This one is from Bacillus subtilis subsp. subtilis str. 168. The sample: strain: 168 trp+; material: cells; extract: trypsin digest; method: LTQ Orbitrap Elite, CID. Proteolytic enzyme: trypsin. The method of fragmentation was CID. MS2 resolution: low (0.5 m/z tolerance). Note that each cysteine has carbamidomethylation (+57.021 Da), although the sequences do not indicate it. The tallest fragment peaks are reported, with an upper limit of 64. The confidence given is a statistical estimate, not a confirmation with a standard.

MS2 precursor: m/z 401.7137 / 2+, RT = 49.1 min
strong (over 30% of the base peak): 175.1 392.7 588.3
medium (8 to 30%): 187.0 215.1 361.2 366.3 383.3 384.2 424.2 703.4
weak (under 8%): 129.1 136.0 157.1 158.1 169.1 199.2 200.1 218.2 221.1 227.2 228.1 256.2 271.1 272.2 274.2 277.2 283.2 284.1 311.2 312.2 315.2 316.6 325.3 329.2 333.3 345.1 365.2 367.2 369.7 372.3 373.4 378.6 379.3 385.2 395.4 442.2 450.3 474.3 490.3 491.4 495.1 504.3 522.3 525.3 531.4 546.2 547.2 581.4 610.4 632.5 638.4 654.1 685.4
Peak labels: prec-H2O^2 = 392.7 | y5 = 588.3 | y1 = 175.1 | y2 = 361.2 | b2 = 215.1 | y6 = 703.4 | b5-H2O = 424.2 | a2 = 187.0 | y3 = 474.3 | b4-H2O = 311.2 | b5 = 442.2 | b3 = 272.2 | b6-H2O = 610.4 | y1-NH3 = 158.1 | b4 = 329.2
Best hit: VDGGIWR [99%]
Chemical formula: C36H55N11O10
Theoretical neutral mass: 801.4133 Da
Error: -0.6 ppm
Bond coverage: 6 of 6
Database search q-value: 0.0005
Taxon: Bacillus subtilis
Precursor neutral mass: 801.413 Da
Specificity: one end was not made by the enzyme